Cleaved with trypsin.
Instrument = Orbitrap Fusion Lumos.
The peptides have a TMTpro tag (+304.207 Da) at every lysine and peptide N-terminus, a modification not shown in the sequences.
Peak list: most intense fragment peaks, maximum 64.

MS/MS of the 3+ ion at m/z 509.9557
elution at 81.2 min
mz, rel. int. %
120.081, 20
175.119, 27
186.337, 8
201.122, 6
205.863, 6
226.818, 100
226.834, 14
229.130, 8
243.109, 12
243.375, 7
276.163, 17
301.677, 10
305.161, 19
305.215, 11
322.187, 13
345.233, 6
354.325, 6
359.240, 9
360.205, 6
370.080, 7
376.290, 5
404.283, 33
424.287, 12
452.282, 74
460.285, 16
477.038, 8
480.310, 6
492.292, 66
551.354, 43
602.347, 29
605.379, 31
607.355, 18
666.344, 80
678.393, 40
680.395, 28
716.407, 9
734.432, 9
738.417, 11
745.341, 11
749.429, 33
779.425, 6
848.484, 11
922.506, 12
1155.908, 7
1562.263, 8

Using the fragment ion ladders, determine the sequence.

The 3+ precursor ion, m/z 509.9557, has neutral mass 1526.845 Da.

y ions in order from the C-terminus, measured from water plus a proton (19.018):
y1 175.119: +156.101 = R
y3 359.240: +184.121 = a gap that fits A + L/I (order open)
y4 460.285: +101.045 = T
y5 607.355: +147.070 = F
y6 678.393: +71.038 = A
y7 749.429: +71.036 = A
Beyond the last y ion, up to the whole peptide (MH+): 778.42 = an unassigned stretch

b series read N-terminus first; origin at a proton (1.007):
b1 404.283: +403.276 = V with the terminal +304.21
b3 666.344: +262.061 = a gap that fits D + M(+15.99), or M + M (order open)
b4 779.425: +113.081 = L/I

That gives V[262.061 Da]LAAFT[184.121 Da]R; these steps do not settle the rest. Mass does not tell L from I, so L stands for either.

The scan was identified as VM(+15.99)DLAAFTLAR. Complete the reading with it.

262.061: M(+15.99)D, 262.062 by calculation
184.121: LA, 184.121 by calculation
The peptide's calculated mass is 1526.845 Da.

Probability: 0.99
Ion assignments:
y_1	175.119
y_3	359.240
y_4	460.285
y_5	607.355
y_6	678.393
y_7	749.429
b_1	404.283
b_3	666.344
b_4	779.425
y_2-NH3	229.130
b_3-CH4SO	602.347
a_1	376.290
imm(F)	120.081
cleaved tag	305.215